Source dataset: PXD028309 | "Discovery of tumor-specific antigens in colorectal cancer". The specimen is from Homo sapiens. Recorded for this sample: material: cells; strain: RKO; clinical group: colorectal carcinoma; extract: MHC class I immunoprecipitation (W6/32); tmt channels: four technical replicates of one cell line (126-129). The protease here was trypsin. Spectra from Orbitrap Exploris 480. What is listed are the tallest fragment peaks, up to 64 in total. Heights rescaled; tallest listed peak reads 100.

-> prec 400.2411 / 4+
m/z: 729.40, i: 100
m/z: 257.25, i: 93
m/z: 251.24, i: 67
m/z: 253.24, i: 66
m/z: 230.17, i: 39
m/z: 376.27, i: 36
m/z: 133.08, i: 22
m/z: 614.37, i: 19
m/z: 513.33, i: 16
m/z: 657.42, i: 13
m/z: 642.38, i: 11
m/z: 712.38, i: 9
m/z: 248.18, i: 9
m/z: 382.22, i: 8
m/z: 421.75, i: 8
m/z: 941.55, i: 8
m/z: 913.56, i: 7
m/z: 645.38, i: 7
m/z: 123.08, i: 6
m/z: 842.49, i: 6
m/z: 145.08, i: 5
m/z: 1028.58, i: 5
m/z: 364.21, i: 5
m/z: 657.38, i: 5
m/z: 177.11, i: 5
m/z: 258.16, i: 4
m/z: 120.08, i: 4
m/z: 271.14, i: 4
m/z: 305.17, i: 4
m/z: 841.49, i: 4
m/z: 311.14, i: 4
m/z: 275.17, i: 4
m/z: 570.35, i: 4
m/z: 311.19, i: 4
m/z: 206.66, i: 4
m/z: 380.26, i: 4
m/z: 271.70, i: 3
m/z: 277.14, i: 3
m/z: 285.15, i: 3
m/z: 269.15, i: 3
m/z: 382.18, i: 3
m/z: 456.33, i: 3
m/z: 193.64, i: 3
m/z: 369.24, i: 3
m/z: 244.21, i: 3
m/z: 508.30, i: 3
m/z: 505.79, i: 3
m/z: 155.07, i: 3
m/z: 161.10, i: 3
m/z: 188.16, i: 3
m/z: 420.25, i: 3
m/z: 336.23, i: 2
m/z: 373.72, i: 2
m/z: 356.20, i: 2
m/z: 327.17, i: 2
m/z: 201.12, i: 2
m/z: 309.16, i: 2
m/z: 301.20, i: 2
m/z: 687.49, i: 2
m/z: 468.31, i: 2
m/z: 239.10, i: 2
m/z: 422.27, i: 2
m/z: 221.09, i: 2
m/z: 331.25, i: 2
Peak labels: 193.64 = b1^2; 230.17 = cleaved tag; 356.20 = b4-18^2; 376.27 = y1; 421.75 = b5^2; 505.79 = b7-18^2; 513.33 = y2; 570.35 = y3; 614.37 = b3; 657.38 = y4; 712.38 = b4-17; 729.40 = b4; 842.49 = b5; 913.56 = a6; 941.55 = b6; 1028.58 = b7
Rank 1: [TMT6plex]-RIDDIVSGHK[TMT6plex]
Certainty: 99%
Mods: a TMT 6/10/11-plex tag on the N-terminus and a TMT 6/10/11-plex tag on K10 | Calculated monoisotopic mass: 1596.9353 Da | Bonds covered: 8 of 9 | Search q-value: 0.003 | Organism: Homo sapiens | Measured neutral mass: 1596.935 Da